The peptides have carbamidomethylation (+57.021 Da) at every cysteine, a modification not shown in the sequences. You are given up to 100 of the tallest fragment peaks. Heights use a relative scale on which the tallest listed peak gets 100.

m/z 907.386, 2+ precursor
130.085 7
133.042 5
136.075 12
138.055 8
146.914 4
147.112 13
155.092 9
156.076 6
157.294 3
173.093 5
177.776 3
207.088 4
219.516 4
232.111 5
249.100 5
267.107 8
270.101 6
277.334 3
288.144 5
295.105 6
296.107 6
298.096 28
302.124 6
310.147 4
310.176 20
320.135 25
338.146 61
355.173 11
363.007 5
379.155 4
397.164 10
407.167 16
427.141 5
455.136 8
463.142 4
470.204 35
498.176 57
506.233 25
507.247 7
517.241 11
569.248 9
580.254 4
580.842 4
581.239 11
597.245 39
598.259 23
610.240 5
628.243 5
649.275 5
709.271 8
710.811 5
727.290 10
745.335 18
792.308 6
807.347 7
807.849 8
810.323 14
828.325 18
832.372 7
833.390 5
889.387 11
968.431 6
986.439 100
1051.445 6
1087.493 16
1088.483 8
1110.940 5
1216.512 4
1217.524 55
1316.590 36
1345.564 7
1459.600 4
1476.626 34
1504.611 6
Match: no peptide assigned
Neutral mass: 1812.757 Da

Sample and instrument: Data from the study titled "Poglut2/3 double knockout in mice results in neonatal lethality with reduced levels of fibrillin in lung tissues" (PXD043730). Origin (species): Mus musculus. Conditioned serum-free medium (acetone precipitated) or decellularized ECM (urea scraped); reduced with TCEP, alkylated with iodoacetamide, trypsin digested, C18 ZipTip desalted; nanoLC C18 90 min gradient, Q Exactive Plus, positive mode, top-10 HCD DDA. Protease used: trypsin. Precursor fragmentation: HCD.